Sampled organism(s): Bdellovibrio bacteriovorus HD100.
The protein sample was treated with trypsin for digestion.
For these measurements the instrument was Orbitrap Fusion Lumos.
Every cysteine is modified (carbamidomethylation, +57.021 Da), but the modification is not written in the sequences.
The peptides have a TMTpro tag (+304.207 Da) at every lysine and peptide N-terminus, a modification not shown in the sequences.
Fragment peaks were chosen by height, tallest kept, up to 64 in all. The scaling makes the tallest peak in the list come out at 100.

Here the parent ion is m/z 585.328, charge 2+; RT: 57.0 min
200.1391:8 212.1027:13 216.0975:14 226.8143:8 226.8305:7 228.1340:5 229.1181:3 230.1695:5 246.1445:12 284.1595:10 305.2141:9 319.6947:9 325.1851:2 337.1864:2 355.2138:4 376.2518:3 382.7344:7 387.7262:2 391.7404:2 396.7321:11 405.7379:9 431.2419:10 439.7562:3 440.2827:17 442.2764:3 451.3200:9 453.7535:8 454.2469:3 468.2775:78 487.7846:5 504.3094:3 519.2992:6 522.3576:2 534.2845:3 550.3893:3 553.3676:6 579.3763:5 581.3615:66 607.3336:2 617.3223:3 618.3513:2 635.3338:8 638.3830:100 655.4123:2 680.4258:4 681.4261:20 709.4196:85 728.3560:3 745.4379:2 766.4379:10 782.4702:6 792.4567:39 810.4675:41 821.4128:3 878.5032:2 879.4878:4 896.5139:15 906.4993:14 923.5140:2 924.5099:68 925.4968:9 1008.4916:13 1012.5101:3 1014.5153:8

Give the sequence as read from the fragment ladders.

The precursor, m/z 585.328 with charge state 2+, has neutral mass 1168.641 Da.

b ions in order from the N-terminus, measured from a proton (1.007):
b1 468.2775: +467.2702 = Y with the terminal +304.21
b2 581.3615: +113.0840 = L/I
b3 638.3830: +57.0215 = G
b4 709.4196: +71.0366 = A
b5 810.4675: +101.0479 = T
b6 924.5099: +114.0424 = N
From: last b ion; to: whole peptide (MH+ - H2O); difference: 227.13 = possibly A + R, or L/I + N, or Q + V

Sequence with mass gaps: YLGATN[gap 227.13]. I and L are not distinguished.

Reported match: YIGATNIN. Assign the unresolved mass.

227.13: IN, 227.127 by calculation
Total: 1168.641 Da calculated, 1168.641 Da from the precursor.

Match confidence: very strong, 99%
Peak identities: 638.38 (b3), 709.42 (b4), 468.28 (b1), 924.51 (b6), 581.36 (b2), 810.47 (b5), 792.46 (b5-H2O), 681.43 (a4), 440.28 (a1), 896.51 (a6), 906.50 (b6-H2O), 216.10 (int TN), 246.14 (y2), 305.21 (intact tag), 553.37 (a2), 782.47 (a5), 228.13 (y2-H2O), 229.12 (y2-NH3)